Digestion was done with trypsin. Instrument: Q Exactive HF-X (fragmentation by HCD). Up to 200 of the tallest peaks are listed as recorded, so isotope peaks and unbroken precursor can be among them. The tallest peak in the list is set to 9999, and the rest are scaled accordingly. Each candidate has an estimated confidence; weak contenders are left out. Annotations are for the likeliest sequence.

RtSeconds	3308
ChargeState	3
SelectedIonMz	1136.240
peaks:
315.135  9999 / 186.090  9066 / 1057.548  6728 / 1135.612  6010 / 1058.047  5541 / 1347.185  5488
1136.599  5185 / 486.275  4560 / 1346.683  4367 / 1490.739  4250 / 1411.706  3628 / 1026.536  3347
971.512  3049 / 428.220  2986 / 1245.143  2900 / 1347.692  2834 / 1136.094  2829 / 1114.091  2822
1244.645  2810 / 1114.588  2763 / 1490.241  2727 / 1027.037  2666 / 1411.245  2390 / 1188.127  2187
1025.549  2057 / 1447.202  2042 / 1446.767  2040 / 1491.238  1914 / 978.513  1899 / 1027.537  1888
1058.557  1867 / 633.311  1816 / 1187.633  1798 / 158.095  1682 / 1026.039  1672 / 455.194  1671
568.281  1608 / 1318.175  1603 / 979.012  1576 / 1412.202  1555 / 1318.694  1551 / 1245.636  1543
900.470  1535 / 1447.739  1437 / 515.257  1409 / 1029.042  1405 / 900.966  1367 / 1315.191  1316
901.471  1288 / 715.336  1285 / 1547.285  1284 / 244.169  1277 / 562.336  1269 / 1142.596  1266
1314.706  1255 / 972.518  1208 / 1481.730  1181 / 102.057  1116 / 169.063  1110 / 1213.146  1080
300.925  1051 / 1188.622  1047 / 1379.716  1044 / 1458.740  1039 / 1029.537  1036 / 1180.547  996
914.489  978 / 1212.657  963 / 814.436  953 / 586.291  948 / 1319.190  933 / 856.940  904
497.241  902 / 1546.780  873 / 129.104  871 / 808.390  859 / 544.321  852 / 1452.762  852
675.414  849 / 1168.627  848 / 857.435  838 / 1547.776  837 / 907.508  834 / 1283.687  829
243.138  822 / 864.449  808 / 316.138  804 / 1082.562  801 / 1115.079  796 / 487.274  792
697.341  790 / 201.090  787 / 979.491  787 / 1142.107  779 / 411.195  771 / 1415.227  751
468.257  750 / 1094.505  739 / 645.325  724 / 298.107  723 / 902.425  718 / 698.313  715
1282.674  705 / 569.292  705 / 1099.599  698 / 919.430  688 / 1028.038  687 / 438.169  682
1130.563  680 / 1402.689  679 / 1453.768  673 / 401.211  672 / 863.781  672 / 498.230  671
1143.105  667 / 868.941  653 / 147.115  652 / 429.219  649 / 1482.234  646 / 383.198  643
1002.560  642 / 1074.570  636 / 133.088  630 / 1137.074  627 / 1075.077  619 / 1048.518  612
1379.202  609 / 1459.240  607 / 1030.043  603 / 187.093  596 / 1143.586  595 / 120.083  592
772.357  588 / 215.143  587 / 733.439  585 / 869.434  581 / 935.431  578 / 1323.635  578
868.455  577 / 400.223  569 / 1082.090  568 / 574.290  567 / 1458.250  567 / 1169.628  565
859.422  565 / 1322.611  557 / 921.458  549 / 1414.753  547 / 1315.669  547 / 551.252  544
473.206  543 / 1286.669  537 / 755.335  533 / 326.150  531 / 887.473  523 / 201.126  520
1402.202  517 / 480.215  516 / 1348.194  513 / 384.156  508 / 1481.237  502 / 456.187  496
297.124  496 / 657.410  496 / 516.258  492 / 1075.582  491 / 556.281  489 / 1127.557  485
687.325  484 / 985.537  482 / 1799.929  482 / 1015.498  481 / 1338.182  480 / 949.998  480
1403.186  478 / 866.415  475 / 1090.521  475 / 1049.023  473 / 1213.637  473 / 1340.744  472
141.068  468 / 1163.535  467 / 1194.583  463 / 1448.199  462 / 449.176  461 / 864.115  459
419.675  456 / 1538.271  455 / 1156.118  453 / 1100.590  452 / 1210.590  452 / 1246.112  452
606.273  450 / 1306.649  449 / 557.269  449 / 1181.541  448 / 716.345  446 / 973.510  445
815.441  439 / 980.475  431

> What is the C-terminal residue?
Lysine, written K.

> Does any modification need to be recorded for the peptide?
Yes. On the peptide: oxidation on M30.

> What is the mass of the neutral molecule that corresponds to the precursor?
Multiplying (m/z − 1.00728) by 3 gives a neutral mass of 3405.698 Da.

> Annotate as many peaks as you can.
{"147.12": "y1", "486.28": "y5", "633.31": "y6", "914.49": "y9", "971.51": "y10", "1099.60": "y11", "1340.74": "y14", "856.94": "y18++", "1799.93": "y19", "900.47": "y19++", "950.00": "y20++", "978.51": "y21++", "1029.04": "y22++", "1057.55": "y23++", "1114.09": "y24++", "1187.63": "y25++", "1244.65": "y26++", "1318.18": "y27++", "1346.68": "y28++", "1490.24": "y31++", "1546.78": "y32++", "186.09": "b2", "315.14": "b3", "428.22": "b4", "515.26": "b5", "586.29": "b6", "715.34": "b7", "772.36": "b8", "919.43": "b9", "1180.55": "b11", "1538.27": "b32++", "129.10": "y1-H2O", "907.51": "y10-CH4SO", "1452.76": "y15-NH3", "1025.55": "y23-CH4SO++", "1082.09": "y24-CH4SO++", "1338.18": "y28-NH3++", "1402.20": "y29-H2O++", "1458.25": "y31-CH4SO++", "1481.24": "y31-H2O++", "1481.73": "y31-NH3++", "169.06": "b2-NH3", "297.12": "b3-H2O", "298.11": "b3-NH3", "411.20": "b4-NH3", "497.24": "b5-H2O", "498.23": "b5-NH3", "568.28": "b6-H2O", "698.31": "b7-NH3", "755.34": "b8-NH3", "1379.20": "b29-NH3++", "158.10": "a2", "400.22": "a4", "1130.56": "parent-NH3+++", "201.09": "int. AE", "201.13": "int. LS", "215.14": "int. EL-CO", "243.14": "int. EL", "401.21": "int. AELS", "102.06": "immonium E", "120.08": "immonium F", "187.09": "b2 iso1", "316.14": "b3 iso1", "487.27": "y5 iso1", "516.26": "b5 iso1", "716.35": "b7 iso1", "857.44": "y18++ iso1", "900.97": "y19++ iso1", "901.47": "y19++ iso2", "972.52": "y10 iso1", "979.01": "y21++ iso1", "1029.54": "y22++ iso1", "1030.04": "y22++ iso2", "1058.05": "y23++ iso1", "1058.56": "y23++ iso2", "1114.59": "y24++ iso1", "1181.54": "b11 iso1", "1188.13": "y25++ iso1", "1188.62": "y25++ iso2", "1245.14": "y26++ iso1", "1245.64": "y26++ iso2", "1347.19": "y28++ iso1", "1347.69": "y28++ iso2", "1348.19": "y28++ iso3", "1453.77": "y15-NH3 iso1", "1458.74": "y31-CH4SO++ iso1", "1459.24": "y31-CH4SO++ iso2", "1482.23": "y31-NH3++ iso1", "1490.74": "y31++ iso1", "1491.24": "y31++ iso2", "1547.29": "y32++ iso1", "1547.78": "y32++ iso2"}

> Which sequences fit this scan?
NAELSAEGFNFIGTGVSGGEEGALKGPAIM(ox)PGGQK (high, 99%)